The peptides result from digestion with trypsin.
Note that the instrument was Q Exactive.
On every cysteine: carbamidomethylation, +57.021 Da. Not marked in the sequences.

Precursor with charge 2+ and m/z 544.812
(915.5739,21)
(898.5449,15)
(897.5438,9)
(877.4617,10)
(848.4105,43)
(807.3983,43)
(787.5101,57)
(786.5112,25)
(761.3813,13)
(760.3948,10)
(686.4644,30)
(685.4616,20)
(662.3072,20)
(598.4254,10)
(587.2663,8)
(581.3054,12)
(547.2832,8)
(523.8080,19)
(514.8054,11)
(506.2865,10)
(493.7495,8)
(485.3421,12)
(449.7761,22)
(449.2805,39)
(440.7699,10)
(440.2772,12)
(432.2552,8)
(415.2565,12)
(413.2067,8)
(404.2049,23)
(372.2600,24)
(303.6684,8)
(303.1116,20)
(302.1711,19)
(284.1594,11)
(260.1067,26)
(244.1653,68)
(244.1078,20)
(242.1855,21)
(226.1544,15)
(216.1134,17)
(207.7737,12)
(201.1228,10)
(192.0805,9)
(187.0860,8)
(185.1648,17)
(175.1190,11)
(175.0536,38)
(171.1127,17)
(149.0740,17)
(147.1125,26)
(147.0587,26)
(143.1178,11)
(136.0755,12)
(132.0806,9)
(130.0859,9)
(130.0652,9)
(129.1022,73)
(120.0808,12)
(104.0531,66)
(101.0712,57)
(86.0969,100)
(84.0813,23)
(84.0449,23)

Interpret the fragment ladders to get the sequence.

The neutral mass of the precursor (m/z 544.812, 2+) is 1087.609 Da.

The y series goes from the C-terminus, and its starting value is water plus a proton (19.018):
y1 147.1125: +128.0947 = K
y2 244.1653: +97.0528 = P
y3 372.2600: +128.0947 = K
y4 485.3421: +113.0821 = L/I
y5 598.4254: +113.0833 = L/I
y6 685.4616: +87.0362 = S
y7 786.5112: +101.0496 = T
Step from the last y ion to MH+: 302.11 = a stretch that the mass alone does not identify

b series (read from the N-terminus; start 1.007, a proton):
b? 175.0536: +174.0463 = a mass that would fit S + S
b? 303.1116: +128.0580 = Q

Partial sequence: <gap 174.0463>QTSLLKPK. Read L as L or I.

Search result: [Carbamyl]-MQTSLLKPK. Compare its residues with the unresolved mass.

[Carbamyl]-M weighs 174.046, for the gap of 174.0463.
Whole peptide: calculated 1087.606 Da, measured 1087.609.

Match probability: 0.90
Marked peaks: 84.0449 [immonium Q-NH3], 84.0813 [immonium K-NH3], 86.0969 [immonium L/I], 101.0712 [immonium Q], 104.0531 [immonium M], 129.1022 [y1-H2O], 130.0859 [y1-NH3], 147.0587 [a1], 147.1125 [y1], 175.0536 [b1], 226.1544 [y2-H2O], 244.1653 [y2], 284.1594 [internal-TSL-H2O], 302.1711 [internal-TSL], 303.1116 [b2], 372.2600 [y3], 415.2565 [internal-TSLL], 485.3421 [y4], 598.4254 [y5], 685.4616 [y6], 786.5112 [y7], 897.5438 [y8-NH3]